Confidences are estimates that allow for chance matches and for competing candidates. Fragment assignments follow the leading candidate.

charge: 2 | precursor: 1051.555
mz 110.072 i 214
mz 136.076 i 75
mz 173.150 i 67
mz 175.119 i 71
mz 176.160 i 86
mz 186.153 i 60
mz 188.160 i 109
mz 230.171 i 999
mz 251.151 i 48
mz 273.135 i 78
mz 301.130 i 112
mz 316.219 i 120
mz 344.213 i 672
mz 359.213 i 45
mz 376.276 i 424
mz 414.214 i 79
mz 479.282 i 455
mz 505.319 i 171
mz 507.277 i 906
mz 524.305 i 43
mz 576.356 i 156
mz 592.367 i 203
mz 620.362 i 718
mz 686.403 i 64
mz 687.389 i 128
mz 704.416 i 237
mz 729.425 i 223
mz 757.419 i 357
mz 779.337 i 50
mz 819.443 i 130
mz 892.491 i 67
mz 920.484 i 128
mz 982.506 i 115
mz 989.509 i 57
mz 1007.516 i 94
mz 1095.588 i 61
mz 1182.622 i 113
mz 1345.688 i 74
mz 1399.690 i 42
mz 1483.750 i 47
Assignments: 110.072 is H immonium, 136.076 is Y immonium, 230.171 is tag ion, 251.151 is int(LH), 273.135 is int(HY-CO), 301.130 is int(HY), 316.219 is a1, 344.213 is b1, 376.276 is y1, 414.214 is int(YLH), 479.282 is a2, 505.319 is y2, 507.277 is b2, 576.356 is y3, 592.367 is a3, 620.362 is b3, 686.403 is y4-H2O, 687.389 is y4-NH3, 704.416 is y4, 729.425 is a4, 757.419 is b4, 819.443 is y5, 892.491 is a5, 920.484 is b5, 982.506 is y6, 989.509 is b6-H2O, 1007.516 is b6, 1095.588 is y7, 1182.622 is y8, 1345.688 is y9
Candidate peptides: {"(tmt)-NYLHYSLYDQAEK(tmt)": "very high, 99%"}
Molecular formula: C91[13C]8H146N20[15N]2O28 | Backbone bonds with an ion: 12 of 12 | Protein: 26S proteasome non-ATPase regulatory subunit 3 (Psmd3, P14685) | Protein positions: 253-265 | Taxon: Mus musculus | Stretches of unproven order: none

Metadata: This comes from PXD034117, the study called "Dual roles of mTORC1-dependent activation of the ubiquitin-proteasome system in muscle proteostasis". Taxonomy: Mus musculus. Sample details: material: skeletal muscle. enzyme=trypsin. Instrument of acquisition: Q Exactive HF.